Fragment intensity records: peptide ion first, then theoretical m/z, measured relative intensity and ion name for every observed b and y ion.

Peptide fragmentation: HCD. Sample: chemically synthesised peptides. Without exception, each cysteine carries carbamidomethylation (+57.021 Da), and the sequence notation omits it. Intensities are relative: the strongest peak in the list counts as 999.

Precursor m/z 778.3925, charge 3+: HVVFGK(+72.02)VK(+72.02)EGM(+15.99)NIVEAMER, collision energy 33
175.119 213 y1
237.135 274 b2
304.162 75 y2
318.145 32 y5(2+)
336.203 109 b3
370.708 35 b6(2+)
435.202 108 y3
483.271 86 b4
506.239 277 y4
520.300 32 b8(2+)
540.293 54 b5
613.332 37 b10(2+)
635.282 382 y5
734.350 999 y6
740.409 458 b6
743.872 18 b12(2+)
800.414 28 b13(2+)
839.477 532 b7
847.434 183 y7
961.477 291 y8
1039.594 148 b8
1108.513 59 y9
1165.534 158 y10
1168.636 112 b9
1225.658 82 b10
1294.577 152 y11
1372.693 26 b11
1486.736 31 b12
1494.693 43 y12

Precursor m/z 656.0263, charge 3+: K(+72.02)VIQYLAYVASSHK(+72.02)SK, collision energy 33
147.113 65 y1
234.145 56 y2
300.192 406 b2
373.196 36 y6(2+)
408.714 115 y7(2+)
409.245 42 b6(2+)
413.276 149 b3
434.261 160 y3
444.763 33 b7(2+)
458.248 79 y8(2+)
526.295 23 b8(2+)
539.780 72 y9(2+)
541.334 140 b4
571.320 169 y4
575.299 53 y10(2+)
631.841 32 y11(2+)
658.352 183 y5
704.398 262 b5
713.372 62 y12(2+)
745.384 437 y6
777.402 106 y13(2+)
816.421 999 y7
817.482 49 b6
833.944 70 y14(2+)
883.478 29 y15(2+)
888.519 292 b7
915.489 528 y8
1051.582 75 b8
1078.553 444 y9
1149.590 499 y10
1262.674 166 y11
1425.737 177 y12

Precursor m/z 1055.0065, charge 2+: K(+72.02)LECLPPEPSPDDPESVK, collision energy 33
147.113 90 y1
314.207 291 b2
443.250 363 b3
559.309 406 y5
697.328 226 y13(2+)
886.415 159 y8
1070.500 382 y10
1296.595 138 y12
1393.648 999 y13

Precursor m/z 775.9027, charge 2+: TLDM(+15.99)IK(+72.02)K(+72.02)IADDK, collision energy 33
147.113 338 y1
215.139 329 b2
262.140 670 y2
330.166 337 b3
377.167 360 y3
448.204 792 y4
477.201 293 b4
537.806 38 y8(2+)
561.288 562 y5
590.285 71 b5
761.404 716 y6
790.401 75 b6
961.520 999 y7
990.518 31 b7
1074.604 466 y8
1174.639 27 b9
1221.640 122 y9
1336.667 336 y10

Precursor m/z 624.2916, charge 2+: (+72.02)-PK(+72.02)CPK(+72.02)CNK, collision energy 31
147.113 124 y1
170.081 239 b1
261.156 79 y2
370.197 999 b2
421.186 18 y3
551.239 3 b7(2+)
621.302 25 y4
827.397 6 b5
1101.470 3 b7

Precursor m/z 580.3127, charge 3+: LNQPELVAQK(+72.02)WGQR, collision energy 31
175.119 999 y1
228.134 490 b2
303.178 165 y2
356.193 204 b3
360.199 561 y3
373.701 96 y5(2+)
473.249 53 y7(2+)
546.278 608 y4
582.288 85 b5
597.330 59 b10(2+)
690.370 36 b11(2+)
695.372 310 b6
746.394 357 y5
794.441 143 b7
813.423 110 y13(2+)
865.478 20 b8
874.453 276 y6
945.490 285 y7
993.536 31 b9
1044.558 137 y8
1157.643 23 y9

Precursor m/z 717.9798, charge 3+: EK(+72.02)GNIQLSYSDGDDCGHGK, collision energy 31
147.113 283 y1
204.134 999 y2
307.661 56 b5(2+)
330.166 125 b2
341.193 87 y3
371.690 114 b6(2+)
398.215 67 y4
471.748 3 b8(2+)
501.230 84 b4
558.245 84 y5
596.796 18 b10(2+)
614.314 158 b5
673.272 10 y6
740.334 10 b13(2+)
742.373 59 b6
845.321 19 y8
855.457 49 b7
942.489 30 b8
1047.380 9 y10
1105.552 10 b9
1192.584 45 b10

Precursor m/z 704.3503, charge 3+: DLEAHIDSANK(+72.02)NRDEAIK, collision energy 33
147.113 999 y1
229.118 475 b2
260.197 256 y2
331.234 121 y3
358.161 290 b3
460.277 154 y4
566.257 416 b5
659.341 186 y11(2+)
679.341 104 b6
716.855 488 y12(2+)
773.397 260 y13(2+)
794.368 141 b7
826.387 83 b14(2+)
841.926 174 y14(2+)
877.445 139 y15(2+)
890.908 219 b15(2+)
926.427 380 b16(2+)
941.966 83 y16(2+)
982.969 114 b17(2+)
1432.703 136 y12

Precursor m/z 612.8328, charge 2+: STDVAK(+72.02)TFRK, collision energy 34
147.113 121 y1
189.087 160 b2
303.214 51 y2
304.114 519 b3
376.227 37 y5(2+)
403.182 87 b4
411.745 116 y6(2+)
450.282 95 y3
461.279 132 y7(2+)
474.219 41 b5
518.793 118 y8(2+)
539.780 10 b9(2+)
551.330 326 y4
569.317 70 y9(2+)
751.446 461 y5
822.483 999 y6
921.552 257 y7
922.452 5 b8
1036.579 519 y8
1078.553 26 b9
1137.626 11 y9

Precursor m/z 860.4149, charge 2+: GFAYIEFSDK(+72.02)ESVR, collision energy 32
175.119 467 y1
205.097 565 b2
274.187 48 y2
276.134 999 b3
361.219 188 y3
439.198 321 b4
446.722 13 y7(2+)
490.262 128 y4
552.282 66 b5
641.320 47 y10(2+)
681.324 27 b6
690.378 281 y5
722.851 4 y11(2+)
758.370 28 y12(2+)
773.359 31 b13(2+)
805.405 141 y6
828.393 42 b7
892.437 423 y7
915.425 6 b8
1039.505 652 y8
1168.548 713 y9
1281.632 400 y10
1444.695 106 y11
1515.733 28 y12